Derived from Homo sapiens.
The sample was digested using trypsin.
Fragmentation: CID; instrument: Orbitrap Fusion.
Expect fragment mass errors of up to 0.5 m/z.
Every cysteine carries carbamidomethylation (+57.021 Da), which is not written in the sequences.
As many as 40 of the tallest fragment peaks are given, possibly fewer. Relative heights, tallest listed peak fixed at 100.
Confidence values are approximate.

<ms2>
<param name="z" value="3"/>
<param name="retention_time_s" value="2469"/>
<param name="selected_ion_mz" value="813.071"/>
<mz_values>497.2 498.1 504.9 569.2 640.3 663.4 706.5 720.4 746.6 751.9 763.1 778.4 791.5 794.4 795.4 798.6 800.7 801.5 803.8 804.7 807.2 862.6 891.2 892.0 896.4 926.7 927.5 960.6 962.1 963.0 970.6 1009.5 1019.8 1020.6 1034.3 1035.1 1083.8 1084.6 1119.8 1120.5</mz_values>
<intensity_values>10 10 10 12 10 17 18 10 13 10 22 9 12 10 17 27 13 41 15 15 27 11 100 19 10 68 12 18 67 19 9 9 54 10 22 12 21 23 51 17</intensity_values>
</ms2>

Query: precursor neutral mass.
Take the m/z, subtract 1.00728, multiply what remains by 3, and you get 2436.191 Da.

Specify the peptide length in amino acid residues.
Residue count: 23.

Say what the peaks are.
497.2: b5-H2O
504.9: b11-H2O++
640.3: b7-NH3
706.5: y12++
763.1: y13++
794.4: b16-H2O++
798.6: y14++
803.8: b16++
807.2: p-H2O+++
862.6: y15++
891.2: y16++
896.4: b10-NH3
926.7: y17++
962.1: y18++
1019.8: y19++
1084.6: y9
1119.8: y21++

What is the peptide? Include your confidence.
QAAEDAAGQALQQADHTWATVVR
Estimated probability: 99%